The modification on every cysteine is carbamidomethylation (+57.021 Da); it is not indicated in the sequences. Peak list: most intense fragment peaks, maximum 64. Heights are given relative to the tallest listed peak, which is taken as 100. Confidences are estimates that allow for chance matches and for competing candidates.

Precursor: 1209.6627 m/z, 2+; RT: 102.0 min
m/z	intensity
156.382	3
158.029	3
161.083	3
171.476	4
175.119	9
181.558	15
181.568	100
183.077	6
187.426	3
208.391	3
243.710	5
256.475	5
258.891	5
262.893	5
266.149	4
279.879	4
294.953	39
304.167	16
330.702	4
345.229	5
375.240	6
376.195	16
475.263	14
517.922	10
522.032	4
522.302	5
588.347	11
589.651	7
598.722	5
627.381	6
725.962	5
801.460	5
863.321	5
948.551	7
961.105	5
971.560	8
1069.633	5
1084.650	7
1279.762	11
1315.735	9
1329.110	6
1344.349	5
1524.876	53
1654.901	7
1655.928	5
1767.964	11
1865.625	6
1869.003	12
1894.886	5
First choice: VGFVFTNEPLTEIK(ac)NVIVSNR (99%)
Molecular formula: C110H176N28O33; Mass error: +6.4 ppm; Cleavages seen: 11 of 20; Precursor neutral mass: 2417.311 Da; Peptide ends: one end was not made by the enzyme
Annotated peaks: y1 175.119, b3 304.167, y3 376.195, y4 475.263, y5 588.347, y7 801.460, y8 971.560, y9 1084.650, y13 1524.876, y15 1767.964, y16 1869.003

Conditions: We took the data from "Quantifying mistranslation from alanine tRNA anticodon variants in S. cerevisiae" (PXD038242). Organism of origin: Saccharomyces cerevisiae. Conditions of this sample: material: cells; medium: medium lacking leucine and uracil. Digestion was done with trypsin. Instrument and fragmentation method: Orbitrap Eclipse, HCD.